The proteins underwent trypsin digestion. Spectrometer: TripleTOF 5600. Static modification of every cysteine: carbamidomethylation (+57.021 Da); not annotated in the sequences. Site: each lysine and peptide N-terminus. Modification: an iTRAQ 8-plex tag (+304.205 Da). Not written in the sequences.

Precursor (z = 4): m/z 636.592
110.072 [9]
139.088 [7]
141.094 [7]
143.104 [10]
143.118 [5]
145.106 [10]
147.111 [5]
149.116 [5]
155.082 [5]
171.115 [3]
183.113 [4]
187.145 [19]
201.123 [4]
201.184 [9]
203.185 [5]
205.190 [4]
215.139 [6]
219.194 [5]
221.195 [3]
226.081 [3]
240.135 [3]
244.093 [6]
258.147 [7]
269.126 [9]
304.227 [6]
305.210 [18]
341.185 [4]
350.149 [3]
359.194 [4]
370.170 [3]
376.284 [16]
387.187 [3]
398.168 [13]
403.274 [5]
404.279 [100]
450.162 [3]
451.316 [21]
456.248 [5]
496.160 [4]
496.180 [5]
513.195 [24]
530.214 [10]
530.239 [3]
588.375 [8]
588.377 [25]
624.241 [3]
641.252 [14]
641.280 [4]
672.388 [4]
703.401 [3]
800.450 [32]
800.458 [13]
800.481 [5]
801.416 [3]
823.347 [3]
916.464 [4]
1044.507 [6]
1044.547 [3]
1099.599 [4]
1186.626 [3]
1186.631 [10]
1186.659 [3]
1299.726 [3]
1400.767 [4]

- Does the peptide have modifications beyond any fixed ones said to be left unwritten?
  Negative.

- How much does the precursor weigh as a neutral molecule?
  Neutral mass: 2542.339 Da; formula: (m/z − 1.00728) × 4.

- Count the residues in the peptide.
  Number of residues: 18.

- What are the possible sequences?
  VPGNEDQVTISGLEPDHK, probability 0.99

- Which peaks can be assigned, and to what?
  451.32 (y1), 588.38 (y2), 703.40 (y3), 800.46 (y4), 1099.60 (y7), 1186.63 (y8), 1299.73 (y9), 1400.77 (y10), 404.28 (b1), 672.39 (b4), 916.46 (b6), 1044.51 (b7), 456.25 (y5-H2O 2+), 376.28 (a1), 155.08 (internal-PG), 183.11 (internal-VT-H2O), 187.15 (internal-TI-CO), 201.12 (internal-VT), 215.14 (internal-TI), 226.08 (internal-NE-H2O), 244.09 (internal-NE), 269.13 (internal-PGN), 387.19 (internal-SGLE), 398.17 (internal-PGNE), 513.20 (internal-PGNED), 641.25 (internal-PGNEDQ), 110.07 (immonium H), 305.21 (tag ion)

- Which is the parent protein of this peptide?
  Tenascin XB (TNXB, A0ABI7YZP1), residues 2279 to 2296.

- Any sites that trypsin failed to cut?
  No, none.

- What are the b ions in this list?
  b1, b4, b6 and b7.

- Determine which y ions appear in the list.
  y1, y2, y3, y4, y7, y8, y9 and y10.